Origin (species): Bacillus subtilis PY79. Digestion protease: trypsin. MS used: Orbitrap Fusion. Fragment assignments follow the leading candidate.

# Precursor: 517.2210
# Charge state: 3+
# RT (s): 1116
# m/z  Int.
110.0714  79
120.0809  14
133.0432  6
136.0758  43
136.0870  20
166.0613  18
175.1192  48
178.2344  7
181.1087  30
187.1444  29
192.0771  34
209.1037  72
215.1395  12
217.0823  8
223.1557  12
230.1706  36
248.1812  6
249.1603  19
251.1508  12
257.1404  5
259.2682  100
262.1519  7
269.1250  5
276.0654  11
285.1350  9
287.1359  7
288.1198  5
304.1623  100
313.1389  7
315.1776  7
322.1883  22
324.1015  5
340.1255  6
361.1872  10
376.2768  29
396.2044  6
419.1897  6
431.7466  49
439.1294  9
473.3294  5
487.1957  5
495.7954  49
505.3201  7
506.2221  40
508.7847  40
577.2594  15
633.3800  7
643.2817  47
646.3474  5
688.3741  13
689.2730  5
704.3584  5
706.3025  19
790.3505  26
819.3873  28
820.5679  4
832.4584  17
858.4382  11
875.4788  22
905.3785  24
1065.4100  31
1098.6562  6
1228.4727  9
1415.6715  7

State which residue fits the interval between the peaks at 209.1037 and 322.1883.
The interval measures 113.0846 and matches leucine or isoleucine (L/I), residue mass 113.0841.

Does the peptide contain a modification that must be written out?
Yes, the peptide carries carbamidomethylation on C5.

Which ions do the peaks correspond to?
175.12	y1
304.16	y2
419.19	y3
506.22	y4
643.28	y5
790.35	y6
905.38	y7
1065.41	y8
1228.47	y9
209.10	b2
322.19	b3
287.14	y2-NH3
313.14	y5-H2O++
181.11	a2
223.16	internal HL-CO
251.15	internal HL
257.14	internal FH-CO
276.07	internal C(cam)D
285.14	internal FH
324.10	internal YC(cam)
340.13	internal HSD
439.13	internal YC(cam)D
487.20	internal DFHS
110.07	Imm-H
120.08	Imm-F
133.04	Imm-C(cam)
136.08	Imm-Y

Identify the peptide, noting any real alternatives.
AHLYC(cam)DFHSDER - 99%

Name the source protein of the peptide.
NAD kinase 2 (nadK2, O34934), residues 79 to 90.

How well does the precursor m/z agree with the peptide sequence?
m/z calculated: 517.2211. Resulting error: -0.3 ppm.